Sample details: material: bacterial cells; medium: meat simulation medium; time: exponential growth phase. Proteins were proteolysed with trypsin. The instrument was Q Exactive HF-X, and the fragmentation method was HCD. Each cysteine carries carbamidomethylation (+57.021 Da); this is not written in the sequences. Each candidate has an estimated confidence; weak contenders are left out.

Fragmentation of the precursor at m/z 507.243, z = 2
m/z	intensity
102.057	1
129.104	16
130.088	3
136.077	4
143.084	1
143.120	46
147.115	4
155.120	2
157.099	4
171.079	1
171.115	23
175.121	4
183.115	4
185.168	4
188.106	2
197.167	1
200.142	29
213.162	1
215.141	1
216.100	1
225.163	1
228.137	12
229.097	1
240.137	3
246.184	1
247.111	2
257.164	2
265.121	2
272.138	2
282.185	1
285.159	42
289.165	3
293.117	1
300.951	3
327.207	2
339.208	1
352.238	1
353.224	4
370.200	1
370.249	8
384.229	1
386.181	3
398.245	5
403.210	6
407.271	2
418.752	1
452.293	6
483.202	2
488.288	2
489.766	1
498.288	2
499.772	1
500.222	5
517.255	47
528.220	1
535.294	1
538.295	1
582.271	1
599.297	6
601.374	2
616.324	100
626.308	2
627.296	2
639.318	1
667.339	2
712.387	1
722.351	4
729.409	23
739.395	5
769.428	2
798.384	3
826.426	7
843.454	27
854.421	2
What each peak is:
102.06  imm. E
129.10  y1-H2O
130.09  y1-NH3
136.08  imm. Y
147.12  y1
188.11  a2
216.10  b2
246.18  y2
538.30  y4
667.34  y5
798.38  y6
Best match: NTMEEYVK
ID confidence: 90%
PTMs: none
Molecular formula: C43H68N10O16S
Explained intensity: 8%